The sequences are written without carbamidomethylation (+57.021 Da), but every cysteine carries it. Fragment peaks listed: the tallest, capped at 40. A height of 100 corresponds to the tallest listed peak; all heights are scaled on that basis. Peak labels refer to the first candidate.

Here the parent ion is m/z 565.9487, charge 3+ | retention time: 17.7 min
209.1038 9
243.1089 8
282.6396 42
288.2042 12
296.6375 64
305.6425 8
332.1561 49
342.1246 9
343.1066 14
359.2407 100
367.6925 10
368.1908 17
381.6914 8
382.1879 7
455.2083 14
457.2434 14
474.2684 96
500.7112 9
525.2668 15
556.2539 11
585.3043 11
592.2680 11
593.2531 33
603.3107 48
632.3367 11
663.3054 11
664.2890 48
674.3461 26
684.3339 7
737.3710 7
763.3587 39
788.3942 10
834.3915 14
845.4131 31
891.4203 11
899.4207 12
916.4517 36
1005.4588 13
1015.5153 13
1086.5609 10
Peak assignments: {"y_2": 288.20, "y_3": 359.24, "y_4": 474.27, "y_5": 603.31, "y_6": 674.35, "y_7": 788.39, "y_8": 845.41, "y_9": 916.45, "y_10": 1015.52, "y_11": 1086.56, "b_5^2+": 305.64, "y_4-NH3": 457.24, "y_5-H2O": 585.30, "y_9-NH3": 899.42, "b_3-H2O": 342.12, "b_3-NH3": 343.11, "b_4-H2O": 455.21, "b_5-H2O": 592.27, "b_5-NH3": 593.25, "b_5-H2O^2+": 296.64, "b_6-H2O": 663.31, "b_6-NH3": 664.29, "b_6-H2O^2+": 332.16, "b_7-NH3": 763.36, "b_7-H2O^2+": 381.69, "b_8-NH3": 834.39, "b_9-NH3": 891.42, "b_10-NH3": 1005.46, "int(HA)": 209.10, "int(AGN)": 243.11}
Ranking:
#1 QACIHAVAGNAEN(deam)ALR - 99%
PTMs: deamidation on N13
Calculated mass: 1694.8159 Da
Intensity explained: 85%
Observed mass: 1694.824 Da
Order not shown by the fragments: Q1-H5, L15-R16

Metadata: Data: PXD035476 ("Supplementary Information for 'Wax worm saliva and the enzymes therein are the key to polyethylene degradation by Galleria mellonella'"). Sample: Galleria mellonella. Saliva diluted in Tris-Cl/NaCl/DTT/glycerol buffer; tryptic peptides separated on Easy-nLC 1000 with PepMap C18 (15 cm), 60 min gradient; Q Exactive HF, data-dependent top-15 HCD, positive mode; Sequest/Proteome Discoverer search. Sample details: material: saliva; time: larva; medium: beeswax. For digestion, trypsin was used. These spectra were measured on Q Exactive HF.